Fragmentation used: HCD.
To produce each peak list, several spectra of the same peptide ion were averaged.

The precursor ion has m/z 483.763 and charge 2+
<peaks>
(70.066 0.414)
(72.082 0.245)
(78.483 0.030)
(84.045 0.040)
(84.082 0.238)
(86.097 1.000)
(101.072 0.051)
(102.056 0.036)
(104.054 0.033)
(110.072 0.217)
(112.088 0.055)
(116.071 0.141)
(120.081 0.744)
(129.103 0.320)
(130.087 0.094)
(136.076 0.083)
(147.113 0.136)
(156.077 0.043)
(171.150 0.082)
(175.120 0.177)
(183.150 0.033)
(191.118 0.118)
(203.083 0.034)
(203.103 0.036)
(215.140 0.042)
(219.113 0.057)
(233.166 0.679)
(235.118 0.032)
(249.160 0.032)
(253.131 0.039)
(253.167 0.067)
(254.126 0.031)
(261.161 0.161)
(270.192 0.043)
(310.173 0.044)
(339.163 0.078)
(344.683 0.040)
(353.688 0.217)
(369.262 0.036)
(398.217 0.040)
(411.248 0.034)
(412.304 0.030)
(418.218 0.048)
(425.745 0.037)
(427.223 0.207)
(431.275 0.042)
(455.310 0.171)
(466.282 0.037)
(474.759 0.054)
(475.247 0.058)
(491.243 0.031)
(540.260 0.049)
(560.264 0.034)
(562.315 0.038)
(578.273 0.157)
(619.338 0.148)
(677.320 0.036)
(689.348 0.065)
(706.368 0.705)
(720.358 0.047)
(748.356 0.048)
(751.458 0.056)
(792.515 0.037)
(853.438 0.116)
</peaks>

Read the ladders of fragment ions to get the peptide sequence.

Charge 2+ and m/z 483.763 put the neutral mass of the precursor at 965.511 Da.

The y ions, taken from the C-terminus, build up from water plus a proton (19.018):
y1 147.113: +128.095 = K
y3 431.275: +284.162 = tentatively Q + R, order unknown
y4 562.315: +131.040 = M
y5 619.338: +57.023 = G
y6 706.368: +87.030 = S
y7 853.438: +147.070 = F
Subtract the last y ion from the whole peptide (MH+): 113.08 = L/I

Result: LFSGM{284.162}K, incomplete where a mass is shown. L = Leu or Ile.

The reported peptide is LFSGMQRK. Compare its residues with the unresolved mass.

QR accounts for the 284.162 gap (calc. 284.160).
Whole peptide: calculated 965.512 Da, measured 965.511.

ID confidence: secure, 99%
What each peak is: 84.045 imm. Q-NH3, 84.082 imm. K-NH3, 86.097 imm. L/I, 101.072 imm. Q, 104.054 imm. M, 112.088 imm. R-NH3, 120.081 imm. F, 129.103 y1-H2O+, 130.087 y1-NH3+, 147.113 y1+, 233.166 a2+, 261.161 b2+, 310.173 y5++, 344.683 y6-H2O++, 353.688 y6++, 418.218 y7-H2O++, 427.223 y7++, 431.275 y3+, 474.759 prec-H2O++, 475.247 prec-NH3++, 562.315 y4+, 619.338 y5+, 689.348 y6-NH3+, 706.368 y6+, 853.438 y7+